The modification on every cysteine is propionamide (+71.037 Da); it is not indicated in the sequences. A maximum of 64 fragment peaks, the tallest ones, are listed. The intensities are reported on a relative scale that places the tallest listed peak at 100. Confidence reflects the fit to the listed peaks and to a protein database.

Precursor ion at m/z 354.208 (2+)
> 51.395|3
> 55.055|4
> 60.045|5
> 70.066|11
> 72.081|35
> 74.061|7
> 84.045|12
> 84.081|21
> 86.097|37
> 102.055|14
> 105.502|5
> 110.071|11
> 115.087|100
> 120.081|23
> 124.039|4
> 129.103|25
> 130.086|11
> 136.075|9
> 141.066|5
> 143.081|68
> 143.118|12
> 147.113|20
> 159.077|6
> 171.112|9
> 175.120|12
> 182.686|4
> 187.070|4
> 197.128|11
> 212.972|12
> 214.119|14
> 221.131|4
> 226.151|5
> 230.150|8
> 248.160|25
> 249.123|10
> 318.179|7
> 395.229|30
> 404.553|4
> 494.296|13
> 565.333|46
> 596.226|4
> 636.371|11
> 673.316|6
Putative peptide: AAAVFTK
Probability: 99%
Modified residues: none
Molecular formula: C33H54N8O9
Calculated mass: 706.4014 Da
Share of listed intensity explained: 72%
Backbone bonds with an ion: 6 of 6
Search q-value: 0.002
Source protein: Aldehyde dehydrogenase, mitochondrial (ALDH2, P20000)
Neutral mass: 706.401 Da
Cleavage: one end was not made by the enzyme
Ion assignments: 147.11 y1, 248.16 y2, 395.23 y3, 494.30 y4, 565.33 y5, 636.37 y6, 143.08 b2, 214.12 b3, 129.10 y1-H2O, 130.09 y1-NH3, 230.15 y2-H2O, 115.09 a2, 143.12 internal AV-CO, 171.11 internal AV, 249.12 internal FT, 318.18 internal AVF, 72.08 imm V, 74.06 imm T, 84.08 imm K-NH3, 120.08 imm F

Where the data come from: Source species: Bos taurus. Conditions of this sample: strain: German Holstein; material: kidney cortex and medulla; medium: total mixed ration, 15% crude protein. The proteins were cleaved with trypsin. Spectra from Q Exactive HF.